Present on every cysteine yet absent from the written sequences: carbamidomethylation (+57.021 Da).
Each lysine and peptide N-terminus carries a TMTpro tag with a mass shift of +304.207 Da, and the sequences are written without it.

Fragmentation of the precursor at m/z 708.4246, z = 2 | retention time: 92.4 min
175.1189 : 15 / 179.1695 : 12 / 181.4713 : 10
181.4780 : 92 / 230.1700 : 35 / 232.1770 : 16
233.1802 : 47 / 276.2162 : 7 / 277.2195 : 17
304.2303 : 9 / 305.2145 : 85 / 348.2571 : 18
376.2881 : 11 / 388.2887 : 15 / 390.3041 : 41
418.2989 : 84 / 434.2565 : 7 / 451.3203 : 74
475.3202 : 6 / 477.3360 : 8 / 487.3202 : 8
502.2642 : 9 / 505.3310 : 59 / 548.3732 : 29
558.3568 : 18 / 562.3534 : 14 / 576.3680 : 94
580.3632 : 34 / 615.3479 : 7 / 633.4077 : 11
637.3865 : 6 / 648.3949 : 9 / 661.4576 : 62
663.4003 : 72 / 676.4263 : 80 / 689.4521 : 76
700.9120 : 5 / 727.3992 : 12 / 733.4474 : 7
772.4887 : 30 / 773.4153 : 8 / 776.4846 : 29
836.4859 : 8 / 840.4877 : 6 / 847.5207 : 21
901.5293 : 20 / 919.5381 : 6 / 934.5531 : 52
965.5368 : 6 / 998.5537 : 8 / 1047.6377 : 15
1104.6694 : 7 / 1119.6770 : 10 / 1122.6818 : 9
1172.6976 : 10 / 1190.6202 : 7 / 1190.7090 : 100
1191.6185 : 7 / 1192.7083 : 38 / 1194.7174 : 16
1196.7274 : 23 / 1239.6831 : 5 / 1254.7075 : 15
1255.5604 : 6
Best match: LSAIM[Oxidation]EK
Estimated confidence: 0.99
Protein match: Adenylate kinase isoenzyme 1 (Ak1, Q9R0Y5)
Protein positions: 57-63
Organism: Mus musculus
Order not shown by the fragments: none
Peak labels:
305.2145,intact tag
390.3041,a1
418.2989,b1
451.3203,y1
477.3360,a2
487.3202,b2-H2O
505.3310,b2
548.3732,a3
558.3568,b3-H2O
562.3534,y2-H2O
576.3680,b3
580.3632,y2
661.4576,a4
663.4003,y3-CH4SO
676.4263,p-CH4SO++
689.4521,b4
727.3992,y3
772.4887,b5-CH4SO
776.4846,y4-CH4SO
836.4859,b5
840.4877,y4
847.5207,y5-CH4SO
901.5293,b6-CH4SO
934.5531,y6-CH4SO
965.5368,b6
998.5537,y6

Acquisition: Organisms in this study: Homo sapiens and Mus musculus. Sample details: run type: fraction series; material: hippocampus; tmt channels: wild type and Crbn knockout mice (4 each); fraction: 14. The proteins were cleaved with trypsin. Which instrument and fragmentation? Orbitrap Eclipse and HCD.